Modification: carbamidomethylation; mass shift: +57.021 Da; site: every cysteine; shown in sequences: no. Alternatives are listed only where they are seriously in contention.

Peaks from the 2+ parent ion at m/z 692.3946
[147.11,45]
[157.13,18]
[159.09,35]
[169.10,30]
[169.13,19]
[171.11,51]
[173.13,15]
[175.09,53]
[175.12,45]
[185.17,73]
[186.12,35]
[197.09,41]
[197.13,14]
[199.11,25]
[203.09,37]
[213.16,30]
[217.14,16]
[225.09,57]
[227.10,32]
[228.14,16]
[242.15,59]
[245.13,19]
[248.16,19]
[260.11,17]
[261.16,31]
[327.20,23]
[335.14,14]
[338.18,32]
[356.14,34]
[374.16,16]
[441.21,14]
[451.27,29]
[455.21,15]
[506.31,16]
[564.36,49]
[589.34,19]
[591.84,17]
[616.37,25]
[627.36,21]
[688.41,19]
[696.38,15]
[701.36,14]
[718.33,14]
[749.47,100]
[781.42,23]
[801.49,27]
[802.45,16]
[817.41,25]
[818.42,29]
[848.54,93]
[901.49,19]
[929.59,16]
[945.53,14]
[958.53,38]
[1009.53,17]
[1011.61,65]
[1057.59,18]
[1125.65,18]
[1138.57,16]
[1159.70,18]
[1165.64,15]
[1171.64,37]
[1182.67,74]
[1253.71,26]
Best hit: VINVDNLGGLELK
Est. probability: 0.90
Modifications: none
Molecular formula: C61H106N16O20
Error: -1.6 ppm
Bonds covered: 5 of 12
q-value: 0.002
Taxon: Bombyx mori
Observed mass: 1382.775 Da
Order not shown by the fragments: V1-I2, D5-L7, G8-L12
Fragment assignments: 147.11: y1 | 185.17: a2 | 213.16: b2 | 327.20: b3 | 616.37: y6 | 958.53: y9 | 1057.59: y10 | 1171.64: y11

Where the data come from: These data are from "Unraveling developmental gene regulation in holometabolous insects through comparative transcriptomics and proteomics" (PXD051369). This sample is of Bombyx mori origin. Recorded for this sample: material: whole animal; time: egg, freshly laid (white); stage: egg. The digest was prepared with trypsin. Data were collected with HCD fragmentation on Orbitrap Exploris 480.